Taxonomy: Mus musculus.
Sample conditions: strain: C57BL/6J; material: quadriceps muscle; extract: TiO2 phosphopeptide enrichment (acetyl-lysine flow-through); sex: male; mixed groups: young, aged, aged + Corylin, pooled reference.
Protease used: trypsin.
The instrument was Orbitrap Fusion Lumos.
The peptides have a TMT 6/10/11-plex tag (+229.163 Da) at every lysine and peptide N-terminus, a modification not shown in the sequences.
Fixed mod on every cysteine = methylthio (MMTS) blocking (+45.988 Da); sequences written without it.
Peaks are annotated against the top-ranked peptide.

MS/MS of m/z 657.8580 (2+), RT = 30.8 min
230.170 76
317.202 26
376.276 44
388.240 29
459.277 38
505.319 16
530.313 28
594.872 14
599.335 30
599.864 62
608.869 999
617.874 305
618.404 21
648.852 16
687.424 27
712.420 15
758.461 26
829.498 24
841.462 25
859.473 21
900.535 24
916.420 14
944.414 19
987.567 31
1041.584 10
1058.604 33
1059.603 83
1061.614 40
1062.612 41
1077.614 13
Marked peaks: cleaved tag (230.170); b1 (317.202); y1 (376.276); b2 (388.240); b3 (459.277); y2 (505.319); b4 (530.313); b5-H3PO4 (599.335); prec-H3PO4(2+) (608.869); y3 (618.404); prec-H2O(2+) (648.852); y4-H3PO4 (687.424); b6-H3PO4 (712.420); y5-H3PO4 (758.461); y6-H3PO4 (829.498); b7-H3PO4 (841.462); y7-H3PO4 (900.535)
Rank 1: SAAAS[Phospho]LEK - 99%
Elemental formula: C48[13C]8H98N11[15N]2O20P | Explained intensity: 68% | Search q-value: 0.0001